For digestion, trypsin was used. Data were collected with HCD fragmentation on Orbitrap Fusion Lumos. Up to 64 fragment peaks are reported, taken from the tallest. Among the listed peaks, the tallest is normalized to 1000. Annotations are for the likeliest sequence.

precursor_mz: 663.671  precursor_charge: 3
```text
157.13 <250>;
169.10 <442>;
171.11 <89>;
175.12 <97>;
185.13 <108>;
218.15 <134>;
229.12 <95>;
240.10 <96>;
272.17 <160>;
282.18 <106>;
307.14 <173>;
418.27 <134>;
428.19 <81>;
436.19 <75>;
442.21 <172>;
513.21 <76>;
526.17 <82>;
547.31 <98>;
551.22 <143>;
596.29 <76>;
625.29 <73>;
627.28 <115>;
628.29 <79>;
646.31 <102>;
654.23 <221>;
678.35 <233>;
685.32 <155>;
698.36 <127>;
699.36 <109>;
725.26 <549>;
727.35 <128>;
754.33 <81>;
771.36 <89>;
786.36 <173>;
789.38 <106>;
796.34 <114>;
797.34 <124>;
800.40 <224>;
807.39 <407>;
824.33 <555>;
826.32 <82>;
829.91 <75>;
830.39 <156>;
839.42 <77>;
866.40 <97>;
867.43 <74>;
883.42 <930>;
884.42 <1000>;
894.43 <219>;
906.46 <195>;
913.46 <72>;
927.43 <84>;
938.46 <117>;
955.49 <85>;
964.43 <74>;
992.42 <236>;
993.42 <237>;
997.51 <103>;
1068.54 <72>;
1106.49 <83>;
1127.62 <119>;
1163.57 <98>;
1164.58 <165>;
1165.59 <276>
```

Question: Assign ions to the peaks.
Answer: 157.13 a2; 185.13 b2; 218.15 y2; 418.27 y4; 547.31 y5; 646.31 y11++; 678.35 y6; 789.38 y7-H2O; 807.39 y7; 829.91 y14-H2O++; 830.39 y14-NH3++; 894.43 y15-NH3++; 906.46 y8; 938.46 y16++; 955.49 b8; 1163.57 y10; 1164.58 b10-H2O; 1165.59 b10-NH3

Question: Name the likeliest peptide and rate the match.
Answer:
1. LAQQEKQEQVEMESLAK: high, 99%

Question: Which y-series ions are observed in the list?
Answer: y2, y4, y5, y6, y7, y8, y10, y11 and y16.

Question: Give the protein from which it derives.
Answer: MICOS complex subunit Mic60 (Immt, Q8CAQ8), residues 205 to 221.

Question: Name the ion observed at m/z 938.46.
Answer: The annotation at m/z 938.46 is y16++, which stands for the last 16 residues (AQQEKQEQVEMESLAK), charge 2+.